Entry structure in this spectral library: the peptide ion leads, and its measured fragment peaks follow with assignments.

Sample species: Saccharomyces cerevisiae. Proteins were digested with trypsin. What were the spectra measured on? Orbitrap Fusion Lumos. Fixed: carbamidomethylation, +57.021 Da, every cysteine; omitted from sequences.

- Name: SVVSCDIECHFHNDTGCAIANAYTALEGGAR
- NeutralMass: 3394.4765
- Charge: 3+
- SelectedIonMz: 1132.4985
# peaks
147.147[5.3]
147.154[11.3]
147.161[6.4]
159.113[34.5] a2+
175.119[8.7] y1+
187.108[35.3] b2+
241.154[5.2]
286.176[11.0] b3+
360.198[18.8] y4+
363.097[10.2] int SCD
462.166[5.3] int VSCD
489.241[11.8] y5+
602.327[11.1] y6+
648.265[5.7] b6+
673.363[19.0] y7+
774.410[31.2] y8+
850.841[5.3] b14++
867.309[4.7]
901.366[6.9] b15++
902.833[10.0]
916.847[6.6]
920.873[5.0] b16-H2O++
937.474[44.8] y9+
952.357[10.6]
959.875[5.4]
964.388[7.1]
995.404[5.6]
995.894[12.5]
999.899[11.2]
1001.383[7.2] b17-NH3++
1008.511[39.3] y10+
1009.893[22.2] b17++
1036.907[5.2] b18-NH3++
1045.411[25.3] b18++
1087.959[5.6]
1101.957[12.6] b19++
1105.521[7.6] y11-NH3+
1122.553[72.2] y11+
1137.473[5.0] b20++
1138.471[6.7]
1173.531[6.1] y22++
1176.568[8.7] y12-NH3+
1193.591[100.0] y12+
1195.003[6.0]
1204.562[10.1]
1245.048[4.6] y23-NH3++
1253.550[7.5] y23++
1306.677[32.5] y13+
1309.558[5.5] y24-NH3++
1318.079[8.2] y24++
1334.541[4.9] b11+
1374.615[7.2] y25++
1377.712[17.5] y14+
1432.124[7.6] y26++
1471.600[5.5] b12+
1512.134[6.4] y27++
1547.156[5.1] b28++
1555.667[12.1] y28++
1556.163[26.6] y28++ iso1
1594.760[8.3] y16+
1597.177[6.0]
1605.676[11.0]
1695.798[9.7] y17+
1925.866[6.1]
Confidence in the match: secure, 99%

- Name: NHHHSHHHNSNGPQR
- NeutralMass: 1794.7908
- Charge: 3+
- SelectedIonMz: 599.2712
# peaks
110.071[38.4] imm H
175.119[12.1] y1+
224.114[7.2] a2+
225.098[7.7] int HS
235.082[36.2] b2-NH3+
247.130[8.1] int HH-CO
252.109[75.0] b2+
258.098[9.8]
275.125[27.9] int HH
314.135[5.7]
326.135[6.1]
344.146[7.8] int HHS-H2O
362.157[6.9] int HHS
371.157[23.9] b3-H2O+
372.139[7.3] b3-NH3+
389.168[18.9] b3+
430.194[9.6]
446.704[5.9] y8-NH3++
455.218[35.3] y8++
457.252[41.1] y4+
481.205[6.6]
498.724[8.7]
499.218[13.0] int HHHS
512.721[6.2] b8++
515.570[9.8] y13+++
515.903[11.8] y13+++ iso1
523.747[26.0] y9++
526.229[8.7] b4+
561.260[14.8] y14+++
564.585[9.4]
564.917[11.5]
571.295[8.6] y5+
581.917[12.4]
582.250[15.6]
587.592[15.8]
587.923[27.7]
592.278[13.0] y10++
593.271[9.4] precursor-H2O+++
593.596[49.9] precursor-NH3+++
613.259[7.4] b5+
635.793[19.2] y11++
636.285[22.4]
658.327[31.3] y6+
659.321[11.2]
670.775[6.3]
695.317[13.0] y12-H2O++
695.813[14.2] y12-NH3++
704.323[61.9] y12++
732.308[6.7] b6-H2O+
733.297[6.5] b6-NH3+
750.318[15.7] b6+
755.340[12.9] y7-NH3+
763.847[8.0] y13-H2O++
764.343[15.8] y13-NH3++
772.370[72.1] y7+
772.852[70.3] y13++
773.353[100.0] y13++ iso1
859.383[8.8] a7+
870.352[6.9] b7-NH3+
887.377[21.1] b7+
909.429[49.3] y8+
1046.488[16.8] y9+
1183.547[7.0] y10+
1270.580[11.7] y11+
Confidence in the match: secure, 99%

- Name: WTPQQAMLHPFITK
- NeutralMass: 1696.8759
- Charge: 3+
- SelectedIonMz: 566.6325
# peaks
110.071[35.8] imm H
118.032[45.6]
120.081[18.1] imm F
129.102[26.8] y1-H2O+
130.065[33.3]
130.086[13.1] y1-NH3+
136.076[21.2]
147.113[21.1] y1+
157.134[31.2]
159.092[41.5] imm W
173.128[14.5]
175.119[19.4]
178.267[15.7]
185.128[14.4]
185.165[17.5]
198.124[23.2] int PQ-CO
215.117[15.4]
226.118[49.0] int PQ
239.175[16.1]
240.160[25.0]
242.128[20.9]
248.160[20.0] y2+
260.139[33.1] a2+
260.197[13.0]
271.107[31.2]
288.134[27.6] b2+
317.113[14.1]
334.140[23.4]
354.177[16.8] int PQQ
470.923[46.7] y12+++
545.320[13.3]
545.657[14.7]
550.323[18.7]
572.679[14.3]
584.815[15.0] y10-NH3++
605.366[92.2] y5+
611.687[26.1]
616.880[20.9]
630.382[25.7]
648.353[20.7] y11-H2O++
648.844[31.7] y11-NH3++
654.720[24.3]
669.339[17.3] int PQQAML
669.433[13.3]
670.333[14.9]
688.361[13.8]
693.728[12.8]
705.882[100.0] y12++
707.410[13.6]
718.858[31.6]
742.426[27.9] y6+
756.407[13.3] y13++
761.439[21.3]
775.942[19.7]
786.455[40.8]
806.400[23.7]
817.488[14.4]
855.506[13.7] y7+
907.530[22.6]
946.540[25.6]
986.551[22.9] y8+
1057.587[31.0] y9+
1168.619[14.4] y10-NH3+
1185.645[35.2] y10+
Confidence in the match: secure, 99%